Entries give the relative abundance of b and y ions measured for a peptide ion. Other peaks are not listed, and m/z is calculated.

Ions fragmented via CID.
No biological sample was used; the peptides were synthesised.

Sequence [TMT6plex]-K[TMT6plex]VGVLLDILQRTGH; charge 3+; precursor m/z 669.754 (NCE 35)
294.218;5 [b(1)²⁺]
314.146;2 [y(3)]
343.752;7 [b(2)²⁺]
372.263;17 [b(3)²⁺]
412.741;5 [y(7)²⁺]
421.797;20 [b(4)²⁺]
470.247;8 [y(4)]
478.339;41 [b(5)²⁺]
526.796;7 [y(9)²⁺]
534.881;20 [b(6)²⁺]
583.338;3 [y(10)²⁺]
587.428;12 [b(1)]
592.394;100 [b(7)²⁺]
598.306;19 [y(5)]
632.872;8 [y(11)²⁺]
648.936;49 [b(8)²⁺]
661.383;3 [y(12)²⁺]
686.497;3 [b(2)]
705.478;17 [b(9)²⁺]
710.917;2 [y(13)²⁺]
711.390;15 [y(6)]
743.518;5 [b(3)]
769.508;8 [b(10)²⁺]
824.474;24 [y(7)]
842.586;7 [b(4)]
847.558;7 [b(11)²⁺]
898.082;5 [b(12)²⁺]
926.593;85 [b(13)²⁺]
939.501;19 [y(8)]
955.670;5 [b(5)]
1052.585;8 [y(9)]
1068.755;2 [b(6)]
1165.669;5 [y(10)]
1183.781;15 [b(7)]
1321.759;2 [y(12)]

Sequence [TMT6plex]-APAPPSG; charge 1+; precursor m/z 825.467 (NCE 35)
260.124;7 [y(3)]
301.207;20 [b(1)]
357.177;100 [y(4)]
398.260;10 [b(2)]
428.214;2 [y(5)]
469.297;80 [b(3)]
525.267;38 [y(6)]
566.350;5 [b(4)]
750.435;12 [b(6)]

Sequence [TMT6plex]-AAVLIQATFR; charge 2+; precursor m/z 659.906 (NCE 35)
301.207;37 [b(1)]
322.187;4 [y(2)]
368.211;1 [y(6)²⁺]
372.244;50 [b(2)]
423.235;6 [y(3)]
471.313;63 [b(3)]
474.287;3 [y(8)²⁺]
494.272;15 [y(4)]
584.397;100 [b(4)]
622.331;30 [y(5)]
697.481;60 [b(5)]
735.415;37 [y(6)]
825.540;39 [b(6)]
848.499;64 [y(7)]
896.577;27 [b(7)]
947.567;42 [y(8)]
997.624;18 [b(8)]
1018.604;59 [y(9)]
1144.693;7 [b(9)]

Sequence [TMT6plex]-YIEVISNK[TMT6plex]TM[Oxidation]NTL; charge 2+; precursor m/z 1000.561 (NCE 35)
393.234;47 [b(1)]
506.318;44 [b(2)]
635.360;100 [b(3)]
683.384;3 [y(10)²⁺]
703.426;53 [b(8)²⁺]
734.429;94 [b(4)]
753.950;68 [b(9)²⁺]
804.447;15 [y(12)²⁺]
827.468;9 [b(10)²⁺]
847.513;91 [b(5)]
884.489;53 [b(11)²⁺]
934.545;35 [b(6)]
952.534;21 [y(6)]
1048.588;9 [b(7)]
1066.576;15 [y(7)]
1153.608;47 [y(8)]
1266.693;24 [y(9)]
1365.761;18 [y(10)]
1405.846;15 [b(8)]
1494.803;9 [y(11)]
1506.893;3 [b(9)]
1607.888;6 [y(12)]